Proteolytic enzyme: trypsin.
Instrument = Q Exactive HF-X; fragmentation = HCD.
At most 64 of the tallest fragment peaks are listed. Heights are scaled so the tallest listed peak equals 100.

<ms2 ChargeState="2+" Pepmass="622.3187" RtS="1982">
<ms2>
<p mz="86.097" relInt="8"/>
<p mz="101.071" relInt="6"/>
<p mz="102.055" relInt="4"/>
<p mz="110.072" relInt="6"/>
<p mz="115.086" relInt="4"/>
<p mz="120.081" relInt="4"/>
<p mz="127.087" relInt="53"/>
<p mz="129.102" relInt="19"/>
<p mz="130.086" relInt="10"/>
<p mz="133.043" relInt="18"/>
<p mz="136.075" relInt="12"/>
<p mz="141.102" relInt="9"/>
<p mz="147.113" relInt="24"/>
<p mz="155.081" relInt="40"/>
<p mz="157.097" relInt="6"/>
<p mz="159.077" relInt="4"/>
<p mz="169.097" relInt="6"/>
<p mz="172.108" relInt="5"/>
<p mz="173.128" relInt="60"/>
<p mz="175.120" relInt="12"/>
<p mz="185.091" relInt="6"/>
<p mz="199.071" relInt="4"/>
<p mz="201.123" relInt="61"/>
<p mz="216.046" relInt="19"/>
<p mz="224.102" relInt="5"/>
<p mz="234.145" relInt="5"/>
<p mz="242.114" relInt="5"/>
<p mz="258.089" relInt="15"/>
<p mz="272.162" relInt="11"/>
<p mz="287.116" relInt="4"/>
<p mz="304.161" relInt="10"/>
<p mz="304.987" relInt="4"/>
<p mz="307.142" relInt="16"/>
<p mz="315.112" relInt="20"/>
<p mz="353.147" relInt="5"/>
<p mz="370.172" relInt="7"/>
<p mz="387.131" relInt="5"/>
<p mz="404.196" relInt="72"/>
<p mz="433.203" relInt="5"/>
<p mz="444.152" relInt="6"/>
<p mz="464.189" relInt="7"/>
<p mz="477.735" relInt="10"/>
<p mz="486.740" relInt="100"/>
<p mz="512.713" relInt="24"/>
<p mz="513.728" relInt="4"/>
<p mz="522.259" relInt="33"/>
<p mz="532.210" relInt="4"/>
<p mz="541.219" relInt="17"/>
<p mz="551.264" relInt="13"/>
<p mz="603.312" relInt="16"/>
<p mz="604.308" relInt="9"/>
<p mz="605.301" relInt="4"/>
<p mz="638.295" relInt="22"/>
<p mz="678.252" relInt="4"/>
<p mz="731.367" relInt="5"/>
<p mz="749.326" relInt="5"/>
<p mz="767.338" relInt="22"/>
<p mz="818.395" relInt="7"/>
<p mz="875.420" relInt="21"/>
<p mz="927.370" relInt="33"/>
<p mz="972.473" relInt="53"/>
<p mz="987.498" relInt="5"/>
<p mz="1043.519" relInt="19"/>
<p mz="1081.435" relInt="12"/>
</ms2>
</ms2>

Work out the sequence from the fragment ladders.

Precursor m/z 622.3187 at 2+ works out to 1242.623 Da neutral mass.

y ladder, starting at 19.018 for water plus a proton, read from the C-terminus:
y1 175.120: +156.102 = R
y2 304.161: +129.041 = E
y3 433.203: +129.042 = E
y5 603.312: +170.109 = tentatively A + V, or G + L/I, order unknown
y6 731.367: +128.055 = Q
y7 818.395: +87.028 = S
y8 875.420: +57.025 = G
y9 972.473: +97.053 = P
y10 1043.519: +71.046 = A
Whole peptide (MH+) minus the last y ion: 200.11 = tentatively L/I + S, or T + V, order unknown

The b ions, taken from the N-terminus, build up from a proton (1.007):
b2 201.123: +200.116 = tentatively L/I + S, or T + V, order unknown
b3 272.162: +71.039 = A

Sequence with mass gaps: [gap 200.116]APGSQ[gap 170.109]EER.

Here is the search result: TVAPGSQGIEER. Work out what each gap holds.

TV weighs 200.116, for the gap of 200.116.
GI weighs 170.106, for the gap of 170.109.
Its calculated mass is 1242.620 Da, and the precursor gives 1242.623.

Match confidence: 99%
Peak assignments: 86.097 is L/I immonium; 101.071 is Q immonium; 102.055 is E immonium; 127.087 is internal PG-CO; 141.102 is internal AP-CO; 155.081 is internal PG; 169.097 is internal AP; 173.128 is a2; 175.120 is y1; 201.123 is b2; 224.102 is internal PGS-H2O; 242.114 is internal PGS; 272.162 is b3; 304.161 is y2; 370.172 is internal PGSQ; 433.203 is y3; 477.735 is y9-H2O^2+; 486.740 is y9^2+; 522.259 is y10^2+; 603.312 is y5; 731.367 is y6; 818.395 is y7; 875.420 is y8; 972.473 is y9; 1043.519 is y10